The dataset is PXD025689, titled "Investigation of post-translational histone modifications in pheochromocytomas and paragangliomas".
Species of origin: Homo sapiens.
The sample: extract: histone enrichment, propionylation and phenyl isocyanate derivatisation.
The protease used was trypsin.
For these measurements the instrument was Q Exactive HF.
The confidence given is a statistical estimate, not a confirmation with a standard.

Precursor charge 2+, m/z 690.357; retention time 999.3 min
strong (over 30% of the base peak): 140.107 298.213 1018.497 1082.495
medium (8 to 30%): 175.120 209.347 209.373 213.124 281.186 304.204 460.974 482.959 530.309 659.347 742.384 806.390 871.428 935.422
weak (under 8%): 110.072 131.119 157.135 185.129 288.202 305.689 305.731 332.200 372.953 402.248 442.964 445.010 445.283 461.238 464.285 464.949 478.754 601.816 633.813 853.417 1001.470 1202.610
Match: IK[Propionyl]FEM[Oxidation]EQNLR 0.90
PTMs: propionylation on K2 and oxidation on M5; Elemental formula: C60H98N16O19S; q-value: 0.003; Source protein: Keratin, type I cytoskeletal 9 (KRT9, P35527); Position in protein: 241-250; Organism: Homo sapiens; Observed mass: 1378.699 Da
Peak annotations: {"175.12": "y1", "281.19": "b2-17", "288.20": "y2", "298.21": "b2", "402.25": "y3", "445.28": "b3", "461.24": "internal-K[Propionyl]FE", "530.31": "y4", "601.82": "y9-64^2", "633.81": "y9^2", "659.35": "y5", "742.38": "y6-64", "806.39": "y6", "871.43": "y7-64", "935.42": "y7", "1018.50": "y8-64", "1082.50": "y8"}